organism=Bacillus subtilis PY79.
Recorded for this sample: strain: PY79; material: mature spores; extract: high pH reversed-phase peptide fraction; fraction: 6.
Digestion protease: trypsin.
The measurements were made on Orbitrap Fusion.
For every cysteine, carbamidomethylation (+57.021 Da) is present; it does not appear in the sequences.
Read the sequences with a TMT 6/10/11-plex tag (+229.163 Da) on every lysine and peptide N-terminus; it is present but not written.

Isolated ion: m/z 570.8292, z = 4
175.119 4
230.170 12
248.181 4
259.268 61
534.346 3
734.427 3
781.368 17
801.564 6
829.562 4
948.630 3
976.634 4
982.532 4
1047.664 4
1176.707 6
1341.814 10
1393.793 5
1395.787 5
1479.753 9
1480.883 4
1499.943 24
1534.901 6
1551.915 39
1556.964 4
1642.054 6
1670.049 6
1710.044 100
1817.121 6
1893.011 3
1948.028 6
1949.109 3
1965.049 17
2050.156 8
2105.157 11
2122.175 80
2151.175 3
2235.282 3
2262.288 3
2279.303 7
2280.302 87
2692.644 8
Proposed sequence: TLKPEKDGLFCER [very likely]
Theoretical neutral mass: 2279.2916 Da; Error: -1.7 ppm; Protein match: DNA-directed RNA polymerase subunit beta' (rpoC, P37871); Position in protein: 38-50; Protein's organism: Bacillus subtilis; Precursor neutral mass: 2279.288 Da; Order taken from the database: T1-K3, P4-D7, C11-E12
Annotation: 175.119 -> y1; 781.368 -> y6; 1479.753 -> y10; 801.564 -> b3; 1499.943 -> b7; 1556.964 -> b8; 1670.049 -> b9; 1817.121 -> b10; 1642.054 -> a9; 2280.302 -> prec; 230.170 -> intact tag